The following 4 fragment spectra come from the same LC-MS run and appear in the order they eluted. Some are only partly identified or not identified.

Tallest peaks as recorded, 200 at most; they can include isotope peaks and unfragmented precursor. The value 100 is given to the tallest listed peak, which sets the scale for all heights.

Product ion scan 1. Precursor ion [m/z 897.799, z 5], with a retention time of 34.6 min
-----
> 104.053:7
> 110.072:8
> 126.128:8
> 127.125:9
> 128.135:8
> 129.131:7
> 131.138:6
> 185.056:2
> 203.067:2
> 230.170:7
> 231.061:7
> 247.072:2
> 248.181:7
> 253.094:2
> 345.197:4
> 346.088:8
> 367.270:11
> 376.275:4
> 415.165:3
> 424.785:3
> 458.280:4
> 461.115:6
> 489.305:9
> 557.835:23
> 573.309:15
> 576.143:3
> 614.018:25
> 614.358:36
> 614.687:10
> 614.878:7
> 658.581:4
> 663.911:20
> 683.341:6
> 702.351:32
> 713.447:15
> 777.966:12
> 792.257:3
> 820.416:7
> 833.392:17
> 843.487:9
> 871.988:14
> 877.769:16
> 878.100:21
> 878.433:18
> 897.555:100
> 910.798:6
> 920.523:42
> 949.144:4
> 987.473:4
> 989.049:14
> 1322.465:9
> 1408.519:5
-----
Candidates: {"(tmt)-DLDEMDDDDDDDDVGDHDDDHPGMEVVLHEDK(tmt)K(tmt) selected as M+2": 0.99}
Molecular formula: C175[13C]12H283N44[15N]3O76S2; Bonds covered: 21 of 32; Organism: Homo sapiens; Neutral mass: 4483.959 Da (M+2 peak)
Labelled peaks: 376.275 y1, 367.270 y2++, 424.785 y3++, 489.305 y4++, 557.835 y5++, 663.911 y7++, 713.447 y8++, 777.966 y9++, 843.487 y10++, 920.523 y12++, 614.018 y12+++, 989.049 y13++, 820.416 y17+++, 877.769 y19+++, 910.798 y20+++, 987.473 y22+++, 345.197 b1, 458.280 b2, 573.309 b3, 702.351 b4, 833.392 b5, 1408.519 b10, 1322.465 b21++, 203.067 int. DD-CO, 231.061 int. DD, 247.072 int. MD, 253.094 int. DH, 346.088 int. DDD, 415.165 int. PGME, 461.115 int. DDDD, 104.053 immonium M, 110.072 immonium H, 230.170 tag ion, 126.128 tag reporter, 127.125 tag reporter, 128.135 tag reporter, 129.131 tag reporter, 131.138 tag reporter, 878.100 y19+++ M+1, 878.433 y19+++ M+2

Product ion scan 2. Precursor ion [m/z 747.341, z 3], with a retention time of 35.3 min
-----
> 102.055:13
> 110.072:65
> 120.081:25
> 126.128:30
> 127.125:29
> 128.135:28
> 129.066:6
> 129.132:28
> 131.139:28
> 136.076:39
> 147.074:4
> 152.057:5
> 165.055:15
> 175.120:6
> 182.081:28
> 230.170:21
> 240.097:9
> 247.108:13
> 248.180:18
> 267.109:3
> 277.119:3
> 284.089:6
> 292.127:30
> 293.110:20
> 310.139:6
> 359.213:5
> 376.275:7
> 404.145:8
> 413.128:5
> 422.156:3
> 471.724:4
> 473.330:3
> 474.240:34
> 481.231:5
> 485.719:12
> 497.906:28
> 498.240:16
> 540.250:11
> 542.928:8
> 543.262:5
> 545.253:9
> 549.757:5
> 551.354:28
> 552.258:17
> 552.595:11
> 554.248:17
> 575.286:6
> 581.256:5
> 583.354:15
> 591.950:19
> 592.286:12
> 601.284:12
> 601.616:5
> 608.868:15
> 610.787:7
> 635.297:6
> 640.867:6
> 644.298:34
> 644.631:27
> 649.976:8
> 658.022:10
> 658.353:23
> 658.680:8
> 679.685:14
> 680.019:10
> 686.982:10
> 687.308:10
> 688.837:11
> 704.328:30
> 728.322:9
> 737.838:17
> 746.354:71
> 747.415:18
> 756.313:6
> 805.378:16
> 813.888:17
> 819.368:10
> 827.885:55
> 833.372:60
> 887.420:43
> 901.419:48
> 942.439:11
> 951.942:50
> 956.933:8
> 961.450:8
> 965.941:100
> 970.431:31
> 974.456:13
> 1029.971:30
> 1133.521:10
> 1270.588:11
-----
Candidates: {"(tmt)-EDTEEHHLRDYFEQY": 0.99}
Molecular formula: C96[13C]4H139N24[15N]O34; Bonds covered: 13 of 14; Neutral mass: 2239.001 Da
Labelled peaks: 182.081 y1, 310.139 y2, 1133.521 y8, 1270.588 y9, 359.213 b1, 474.240 b2, 575.286 b3, 704.328 b4, 833.372 b5, 970.431 b6, 485.719 b6++, 554.248 b7++, 610.787 b8++, 688.837 b9++, 827.885 b11++, 901.419 b12++, 965.941 b13++, 1029.971 b14++, 292.127 y2-H2O, 293.110 y2-NH3, 422.156 y3-NH3, 737.838 b10-NH3++, 819.368 b11-NH3++, 956.933 b13-H2O++, 805.378 a5, 942.439 a6, 267.109 int. EH, 277.119 int. FE, 102.055 immonium E, 110.072 immonium H, 120.081 immonium F, 136.076 immonium Y, 230.170 tag ion, 126.128 tag reporter, 127.125 tag reporter, 128.135 tag reporter, 129.132 tag reporter, 131.139 tag reporter

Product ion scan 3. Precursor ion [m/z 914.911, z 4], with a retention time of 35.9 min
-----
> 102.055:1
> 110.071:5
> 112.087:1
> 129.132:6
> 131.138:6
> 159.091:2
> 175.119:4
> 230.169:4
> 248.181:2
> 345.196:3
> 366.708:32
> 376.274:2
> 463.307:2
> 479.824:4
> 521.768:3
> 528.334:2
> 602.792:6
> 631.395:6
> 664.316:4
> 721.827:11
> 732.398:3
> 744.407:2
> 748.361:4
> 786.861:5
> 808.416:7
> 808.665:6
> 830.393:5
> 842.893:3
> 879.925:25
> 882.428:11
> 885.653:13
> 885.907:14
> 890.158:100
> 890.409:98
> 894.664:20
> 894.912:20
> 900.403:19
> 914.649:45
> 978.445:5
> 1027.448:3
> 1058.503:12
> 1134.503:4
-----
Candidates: {"(tmt)-DMAGGAGPRS(ph)ESDLEDVGPTAEWNGDGSGSLRR selected as M+1": 0.50, "(tmt)-DMAGGAGPRSES(ph)DLEDVGPTAEWNGDGSGSLRR selected as M+1": 0.35}
Organism: Homo sapiens; Neutral mass: 3655.615 Da (M+1 peak)
Labelled peaks, taking the likeliest candidate: 175.119 y1, 366.708 y7++, 602.792 y11++, 830.393 y16++, 879.925 y17++, 1058.503 y20++, 345.196 b1, 521.768 b9++, 664.316 b12-H3PO4++, 721.827 b13-H3PO4++, 842.893 b15-H3PO4++, 900.403 b16-H3PO4++, 978.445 b18-H3PO4++, 890.158 prec-H3PO4++++, 102.055 immonium E, 112.087 immonium R-NH3, 159.091 immonium W, 230.169 tag ion, 129.132 tag reporter, 131.138 tag reporter, 890.409 prec-H3PO4++++ M+1

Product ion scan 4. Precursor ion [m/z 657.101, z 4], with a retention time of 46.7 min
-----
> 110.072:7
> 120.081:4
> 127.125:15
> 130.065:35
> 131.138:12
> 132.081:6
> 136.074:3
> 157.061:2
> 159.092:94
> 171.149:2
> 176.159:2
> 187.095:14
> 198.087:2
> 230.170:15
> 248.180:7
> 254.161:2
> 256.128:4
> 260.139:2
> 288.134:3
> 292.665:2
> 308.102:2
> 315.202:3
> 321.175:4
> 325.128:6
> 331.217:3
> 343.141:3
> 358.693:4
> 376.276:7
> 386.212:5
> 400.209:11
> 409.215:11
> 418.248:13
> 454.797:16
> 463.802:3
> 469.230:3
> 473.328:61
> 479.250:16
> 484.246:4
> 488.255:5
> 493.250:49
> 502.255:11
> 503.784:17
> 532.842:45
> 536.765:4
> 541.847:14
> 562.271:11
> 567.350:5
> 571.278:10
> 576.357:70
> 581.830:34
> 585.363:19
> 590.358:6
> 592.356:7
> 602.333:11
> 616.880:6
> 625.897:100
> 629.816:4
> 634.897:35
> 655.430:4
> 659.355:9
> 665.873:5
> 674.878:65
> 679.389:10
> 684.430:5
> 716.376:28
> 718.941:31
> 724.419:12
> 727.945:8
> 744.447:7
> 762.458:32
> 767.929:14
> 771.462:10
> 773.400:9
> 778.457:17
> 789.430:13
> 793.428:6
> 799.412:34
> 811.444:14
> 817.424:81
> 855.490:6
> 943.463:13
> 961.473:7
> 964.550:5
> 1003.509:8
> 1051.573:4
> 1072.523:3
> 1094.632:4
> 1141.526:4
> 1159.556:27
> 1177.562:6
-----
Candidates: {"(tmt)-TSPSGGTWSSVVSGVPRLS(ph)PK(tmt) selected as M+1": 0.99}
Molecular formula: C107[13C]8H189N28[15N]2O37P; Bonds covered: 14 of 20; Organism: Homo sapiens; Neutral mass: 2624.375 Da (M+1 peak)
Labelled peaks: 376.276 y1, 473.328 y2, 503.784 y6++, 581.830 y8++, 674.878 y10++, 724.419 y11++, 767.929 y12++, 811.444 y13++, 331.217 b1, 418.248 b2, 602.333 b4, 659.355 b5, 716.376 b6, 817.424 b7, 1003.509 b8, 1177.562 b10, 655.430 y4-H3PO4, 454.797 y6-H3PO4++, 532.842 y8-H3PO4++, 576.357 y9-H3PO4++, 625.897 y10-H3PO4++, 665.873 y10-H2O++, 718.941 y12-H3PO4++, 762.458 y13-H3PO4++, 855.490 y14-H3PO4++, 799.412 b7-H2O, 1072.523 b9-H2O, 1159.556 b10-H2O, 789.430 a7, 254.161 int. PR, 260.139 int. TW-CO, 288.134 int. TW, 159.092 immonium W, 230.170 tag ion, 127.125 tag reporter, 131.138 tag reporter

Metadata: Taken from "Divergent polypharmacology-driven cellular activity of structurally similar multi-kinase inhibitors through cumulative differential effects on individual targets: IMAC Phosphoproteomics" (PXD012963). Organism of origin: Homo sapiens. The study compares two structurally related multi-kinase inhibitors, foretinib and cabozantinib, in lung cancer cells to explain their different anticancer activity. This dataset holds IMAC phosphoproteomics of H1155 cells treated with either drug or DMSO in duplicate, with all six samples combined in one TMT 6-plex pool and split into fractions. H1155 cells treated 3 h with 1 µM drug or DMSO; TMT 6-plex labelling, basic pH reversed-phase fractionation into 12 fractions, IMAC phosphopeptide enrichment; nano C18 LC, 120 min gradient, Q Exactive Plus data-dependent MS/MS. Recorded for this sample: strain: NCI-H1155; material: cells; health: lung cancer cell line; dose: 1 µM; time: 3 h; extract: IMAC phosphopeptide enrichment; tmt channels: DMSO vehicle, foretinib, cabozantinib (duplicates each). The enzyme used for digestion was trypsin.